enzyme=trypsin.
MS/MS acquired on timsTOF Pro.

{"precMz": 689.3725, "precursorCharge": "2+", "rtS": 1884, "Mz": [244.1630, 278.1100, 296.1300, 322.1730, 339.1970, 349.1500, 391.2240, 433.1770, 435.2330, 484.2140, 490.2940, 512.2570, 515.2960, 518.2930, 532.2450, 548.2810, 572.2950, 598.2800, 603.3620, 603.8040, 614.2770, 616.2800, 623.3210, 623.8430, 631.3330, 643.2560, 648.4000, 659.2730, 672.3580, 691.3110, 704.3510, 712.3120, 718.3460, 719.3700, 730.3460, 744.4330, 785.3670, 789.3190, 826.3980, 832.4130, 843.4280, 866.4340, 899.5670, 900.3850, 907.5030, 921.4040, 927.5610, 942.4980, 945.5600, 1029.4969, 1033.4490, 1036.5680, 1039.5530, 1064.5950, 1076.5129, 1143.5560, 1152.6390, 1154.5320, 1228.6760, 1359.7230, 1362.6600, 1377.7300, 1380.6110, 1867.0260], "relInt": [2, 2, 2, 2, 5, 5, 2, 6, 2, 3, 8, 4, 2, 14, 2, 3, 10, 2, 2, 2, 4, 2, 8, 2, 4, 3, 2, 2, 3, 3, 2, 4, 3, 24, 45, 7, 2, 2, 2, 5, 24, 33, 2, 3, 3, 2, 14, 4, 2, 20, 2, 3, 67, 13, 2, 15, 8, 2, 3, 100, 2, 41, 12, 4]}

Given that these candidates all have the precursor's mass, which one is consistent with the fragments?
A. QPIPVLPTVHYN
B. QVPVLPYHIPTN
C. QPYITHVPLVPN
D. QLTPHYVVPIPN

QPIPVLPTVHYN, choice A. How many b and y ions does each candidate match? 11 for A, 0 for B, 1 for C and 1 for D.

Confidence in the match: 99%
Identified fragments: y2-H2O 278.1100 | y2 296.1300 | b3-NH3 322.1730 | b3 339.1970 | y3 433.1770 | int PTVH 435.2330 | b5-NH3 518.2930 | y4 532.2450 | y5-NH3 616.2800 | b6 648.4000 | y6 730.3460 | y7-NH3 826.3980 | y7 843.4280 | b9-H2O 927.5610 | y8 942.4980 | b9 945.5600 | y9 1039.5530 | b10-H2O 1064.5950 | y10 1152.6390 | b11-NH3 1228.6760